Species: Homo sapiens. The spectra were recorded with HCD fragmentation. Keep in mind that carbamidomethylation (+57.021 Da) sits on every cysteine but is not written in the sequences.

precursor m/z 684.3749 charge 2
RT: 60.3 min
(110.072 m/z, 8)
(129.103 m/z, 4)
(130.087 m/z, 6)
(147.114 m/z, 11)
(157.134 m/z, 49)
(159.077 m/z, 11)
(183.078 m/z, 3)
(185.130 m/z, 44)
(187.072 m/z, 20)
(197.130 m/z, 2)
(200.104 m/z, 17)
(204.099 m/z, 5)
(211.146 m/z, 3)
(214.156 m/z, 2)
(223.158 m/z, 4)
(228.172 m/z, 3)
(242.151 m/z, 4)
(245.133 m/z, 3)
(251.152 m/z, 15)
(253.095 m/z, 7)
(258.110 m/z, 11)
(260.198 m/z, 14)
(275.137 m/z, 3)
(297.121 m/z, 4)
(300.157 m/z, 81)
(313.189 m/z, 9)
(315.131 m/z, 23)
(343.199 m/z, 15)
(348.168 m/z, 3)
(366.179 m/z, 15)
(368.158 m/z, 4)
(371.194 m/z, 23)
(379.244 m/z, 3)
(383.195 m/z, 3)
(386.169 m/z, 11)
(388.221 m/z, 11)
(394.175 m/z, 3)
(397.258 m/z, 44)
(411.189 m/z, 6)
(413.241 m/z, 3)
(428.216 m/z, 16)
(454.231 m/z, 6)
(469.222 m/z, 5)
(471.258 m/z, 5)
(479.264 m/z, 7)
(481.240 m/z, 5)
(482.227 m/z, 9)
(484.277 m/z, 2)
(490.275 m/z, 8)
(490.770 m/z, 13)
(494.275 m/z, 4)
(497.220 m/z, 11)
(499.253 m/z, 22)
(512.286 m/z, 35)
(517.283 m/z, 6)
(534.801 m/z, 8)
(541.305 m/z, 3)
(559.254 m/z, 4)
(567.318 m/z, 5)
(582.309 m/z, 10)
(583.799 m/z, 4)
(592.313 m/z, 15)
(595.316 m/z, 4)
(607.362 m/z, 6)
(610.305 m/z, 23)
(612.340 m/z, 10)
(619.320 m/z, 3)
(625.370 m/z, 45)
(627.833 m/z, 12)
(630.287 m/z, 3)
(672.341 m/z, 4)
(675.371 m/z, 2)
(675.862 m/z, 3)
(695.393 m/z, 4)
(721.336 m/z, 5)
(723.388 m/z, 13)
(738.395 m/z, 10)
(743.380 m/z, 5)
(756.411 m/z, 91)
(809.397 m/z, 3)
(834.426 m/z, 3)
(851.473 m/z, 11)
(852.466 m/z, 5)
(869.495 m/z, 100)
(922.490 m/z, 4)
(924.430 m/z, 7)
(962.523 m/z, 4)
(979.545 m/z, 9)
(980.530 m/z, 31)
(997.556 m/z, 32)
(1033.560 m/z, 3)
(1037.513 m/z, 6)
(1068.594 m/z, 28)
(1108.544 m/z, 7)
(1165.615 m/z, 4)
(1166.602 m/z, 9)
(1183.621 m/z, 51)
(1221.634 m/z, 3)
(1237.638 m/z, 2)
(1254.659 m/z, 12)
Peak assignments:
110.072 imm H
129.103 y_1-18
130.087 y_1-17
147.114 y_1
157.134 a_2
159.077 internal AD-28
185.130 b_2
187.072 internal AD
200.104 internal AQ
214.156 internal QL-28
223.158 internal HL-28
242.151 internal QL
245.133 internal LM
251.152 internal HL
253.095 internal DH
258.110 internal ADA
260.198 y_2
300.157 b_3
313.189 internal AQL
315.131 internal DAQ
343.199 a_4
366.179 internal LDH
371.194 b_4
386.169 internal ADAQ
397.258 y_3
428.216 internal DAQL
471.258 a_5
479.264 internal LDHL
481.240 b_5-18
482.227 b_5-17
490.275 y_8-18^2
490.770 y_8-17^2
494.275 y_4-18
497.220 internal MLDH
499.253 b_5
512.286 y_4
534.801 y_9^2
583.799 y_10-17^2
592.313 y_10^2
595.316 b_6-17
607.362 y_5-18
612.340 b_6
619.320 y_11-17^2
625.370 y_5
627.833 y_11^2
675.371 prec-18^2
675.862 prec-17^2
738.395 y_6-18
743.380 b_7
756.411 y_6
852.466 y_7-17
869.495 y_7
979.545 y_8-18
980.530 y_8-17
997.556 y_8
1068.594 y_9
1108.544 b_10
1165.615 y_10-18
1166.602 y_10-17
1183.621 y_10
1221.634 b_11
1237.638 y_11-17
1254.659 y_11
First choice: LADAQLMLDHLK
Confidence in the match: 99%
Modified residues: none
Molecular formula: C60H102N16O18S
Theoretical neutral mass: 1366.7279 Da
Precursor error: +5.4 ppm
Matched intensity: 85%
Bond coverage: 11 of 11
Species: Homo sapiens
Order taken from the database: none